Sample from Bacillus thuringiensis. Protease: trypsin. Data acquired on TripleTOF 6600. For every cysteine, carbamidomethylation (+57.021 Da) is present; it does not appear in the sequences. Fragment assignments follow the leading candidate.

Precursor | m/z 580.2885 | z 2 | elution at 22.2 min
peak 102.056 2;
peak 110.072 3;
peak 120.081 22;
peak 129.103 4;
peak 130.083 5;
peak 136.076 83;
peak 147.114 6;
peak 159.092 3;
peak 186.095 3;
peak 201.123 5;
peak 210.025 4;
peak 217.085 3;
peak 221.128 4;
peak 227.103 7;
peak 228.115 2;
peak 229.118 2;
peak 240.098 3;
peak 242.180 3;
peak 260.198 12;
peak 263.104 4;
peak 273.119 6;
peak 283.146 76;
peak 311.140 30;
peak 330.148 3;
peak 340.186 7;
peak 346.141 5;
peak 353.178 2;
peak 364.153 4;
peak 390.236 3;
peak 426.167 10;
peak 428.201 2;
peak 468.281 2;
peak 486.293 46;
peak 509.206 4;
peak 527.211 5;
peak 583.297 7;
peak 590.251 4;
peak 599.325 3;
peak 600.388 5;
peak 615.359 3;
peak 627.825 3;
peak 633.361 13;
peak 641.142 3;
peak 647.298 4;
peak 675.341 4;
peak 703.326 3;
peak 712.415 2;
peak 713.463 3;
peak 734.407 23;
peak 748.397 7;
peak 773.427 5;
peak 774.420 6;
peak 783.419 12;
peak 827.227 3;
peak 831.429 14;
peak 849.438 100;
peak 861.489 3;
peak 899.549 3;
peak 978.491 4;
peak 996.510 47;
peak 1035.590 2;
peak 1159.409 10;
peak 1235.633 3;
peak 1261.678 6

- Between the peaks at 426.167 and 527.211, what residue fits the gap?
  A residue mass of 101.048, that of threonine (T), matches the observed gap of 101.044.

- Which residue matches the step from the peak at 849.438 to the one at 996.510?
  gap=147.072; residue=phenylalanine (F); residue mass=147.068

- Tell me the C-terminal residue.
  K (lysine).

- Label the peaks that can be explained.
  147.114 y_1 +K
260.198 y_2 +I
486.293 y_4 +PE
633.361 y_5 +F
734.407 y_6 +T
849.438 y_7 +D
996.510 y_8 +F
311.140 b_2 +YF
426.167 b_3 +D
527.211 b_4 +T
129.103 y_1-H2O
468.281 y_4-H2O
615.359 y_5-H2O
831.429 y_7-H2O
978.491 y_8-H2O
509.206 b_4-H2O
283.146 a_2
227.103 PE internal
263.104 FD internal
340.186 PEI internal
346.141 FDT-H2O internal
364.153 FDT internal
102.056 immonium E
120.081 immonium F
136.076 immonium Y

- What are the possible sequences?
  1. YFDTFPEIK, 99%